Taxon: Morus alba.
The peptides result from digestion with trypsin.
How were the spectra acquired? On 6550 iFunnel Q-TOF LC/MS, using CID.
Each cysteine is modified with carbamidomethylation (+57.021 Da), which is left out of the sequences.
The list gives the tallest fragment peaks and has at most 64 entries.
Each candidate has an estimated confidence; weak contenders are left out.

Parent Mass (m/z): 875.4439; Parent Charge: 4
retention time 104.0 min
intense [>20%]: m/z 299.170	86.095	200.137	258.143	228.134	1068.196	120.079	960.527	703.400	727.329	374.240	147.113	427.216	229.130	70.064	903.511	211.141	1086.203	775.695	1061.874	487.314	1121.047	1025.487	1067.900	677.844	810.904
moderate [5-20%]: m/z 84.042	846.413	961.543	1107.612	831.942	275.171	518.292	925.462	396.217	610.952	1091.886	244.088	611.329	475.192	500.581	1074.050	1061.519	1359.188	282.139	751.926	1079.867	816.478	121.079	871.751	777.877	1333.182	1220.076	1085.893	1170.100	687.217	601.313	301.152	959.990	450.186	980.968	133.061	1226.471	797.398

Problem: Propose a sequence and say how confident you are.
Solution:
- NLAPISEGGGEPPKGSLGWAIDMNFGSLESLVQK [almost certain, 99%]

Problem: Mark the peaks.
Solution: y1 (147.113), y2 (275.171), y3 (374.240), y4 (487.314), y6 (703.400), y7 (816.478), y8 (903.511), y9 (960.527), y10 (1107.612), y11^2+ (611.329), y26^2+ (1359.188), y27^3+ (925.462), b2 (228.134), b3 (299.170), b4 (396.217), b11 (1025.487), b20^2+ (959.990), b22^2+ (1074.050), y2-17 (258.143), b3-17 (282.139), a2 (200.137), int. PISE (427.216), imm P (70.064), imm L/I (86.095), imm F (120.079)

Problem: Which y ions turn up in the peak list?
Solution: y1, y2, y3, y4, y6, y7, y8, y9, y10, y11, y26 and y27.

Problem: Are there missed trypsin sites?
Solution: Missed after K14; count 1.

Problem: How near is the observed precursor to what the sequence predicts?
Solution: The theoretical m/z is 875.4448, which gives an error of -1.0 ppm.